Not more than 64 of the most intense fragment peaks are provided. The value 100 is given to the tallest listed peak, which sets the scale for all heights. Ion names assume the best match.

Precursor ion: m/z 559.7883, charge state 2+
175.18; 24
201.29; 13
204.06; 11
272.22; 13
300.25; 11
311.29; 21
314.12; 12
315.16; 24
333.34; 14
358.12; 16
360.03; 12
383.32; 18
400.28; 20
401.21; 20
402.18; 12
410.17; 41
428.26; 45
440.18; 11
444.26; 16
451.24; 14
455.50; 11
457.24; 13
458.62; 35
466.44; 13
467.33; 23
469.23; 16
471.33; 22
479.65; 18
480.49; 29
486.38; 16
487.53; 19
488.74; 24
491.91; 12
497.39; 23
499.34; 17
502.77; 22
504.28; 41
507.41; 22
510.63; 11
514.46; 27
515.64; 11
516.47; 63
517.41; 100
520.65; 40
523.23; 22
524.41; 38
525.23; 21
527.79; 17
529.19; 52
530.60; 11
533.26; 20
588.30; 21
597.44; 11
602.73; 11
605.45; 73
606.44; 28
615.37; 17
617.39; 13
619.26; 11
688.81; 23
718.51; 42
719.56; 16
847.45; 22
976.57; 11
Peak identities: y2 = 204.06 | y3 = 333.34 | y4 = 504.28 | y5 = 605.45 | y6 = 718.51 | y6(2+) = 360.03 | y7 = 847.45 | y8 = 976.57 | y9(2+) = 524.41 | b3 = 272.22 | b4 = 401.21 | b5 = 514.46 | b6 = 615.37 | b8(2+) = 458.62 | b4-H2O = 383.32 | b6-H2O = 597.44 | y4-H2O or a5 = 486.38 | b5 iso1 = 515.64 | y5 iso1 = 606.44 | y6 iso1 = 719.56
Plausible peptides:
1. AAEELTK(+43.01)EGK - strong, 85%
PTMs: carbamylation on K7
Intensity explained: 32%
Backbone bonds with an ion: 8 of 9
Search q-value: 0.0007
Observed mass: 1117.562 Da
Stretches of unproven order: G9-K10

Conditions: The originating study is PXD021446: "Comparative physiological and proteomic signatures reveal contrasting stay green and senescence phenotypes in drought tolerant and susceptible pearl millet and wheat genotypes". Species in the dataset: Triticum aestivum and [Pennisetum] glaucum subsp. monodii. The peptides come from proteins digested with trypsin. Fragmentation was carried out by CID, with LTQ Orbitrap Elite as the instrument. Fragment m/z values are accurate only to about 0.5.